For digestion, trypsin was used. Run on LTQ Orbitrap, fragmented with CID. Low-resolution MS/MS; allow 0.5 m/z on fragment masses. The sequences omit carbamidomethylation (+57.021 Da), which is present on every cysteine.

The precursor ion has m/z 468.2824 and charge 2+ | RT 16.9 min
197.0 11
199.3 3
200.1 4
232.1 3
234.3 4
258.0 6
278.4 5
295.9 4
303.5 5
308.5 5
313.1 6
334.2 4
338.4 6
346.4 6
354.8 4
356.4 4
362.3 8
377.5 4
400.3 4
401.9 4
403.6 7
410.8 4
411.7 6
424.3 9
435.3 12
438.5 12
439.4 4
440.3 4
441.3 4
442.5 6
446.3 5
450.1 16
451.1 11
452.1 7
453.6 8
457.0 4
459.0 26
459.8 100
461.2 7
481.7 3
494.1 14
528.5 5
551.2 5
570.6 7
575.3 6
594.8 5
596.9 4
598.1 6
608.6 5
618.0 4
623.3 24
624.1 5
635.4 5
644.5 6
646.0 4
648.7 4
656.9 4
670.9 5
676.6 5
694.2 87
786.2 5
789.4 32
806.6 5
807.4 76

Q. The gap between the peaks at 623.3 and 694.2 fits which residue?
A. They sit 70.9 apart, and that matches alanine (A) (residue mass 71.0).

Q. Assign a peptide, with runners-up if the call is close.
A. KLAEAYIK, probability 0.99

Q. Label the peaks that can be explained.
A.
- y4, 494.1
- y5 +E, 623.3
- y6 +A, 694.2
- y7 +L, 807.4
- b3 +KLA, 313.1
- b7, 789.4
- b4-18, 424.3
- p-18^2, 459.0
- y5 iso1, 624.1

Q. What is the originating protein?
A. Pyruvate-ferredoxin/flavodoxin oxidoreductase (C8U37_108128, A0A2T5IL92), residues 925 to 932.

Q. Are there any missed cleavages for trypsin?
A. The number of missed sites is 1: after K1.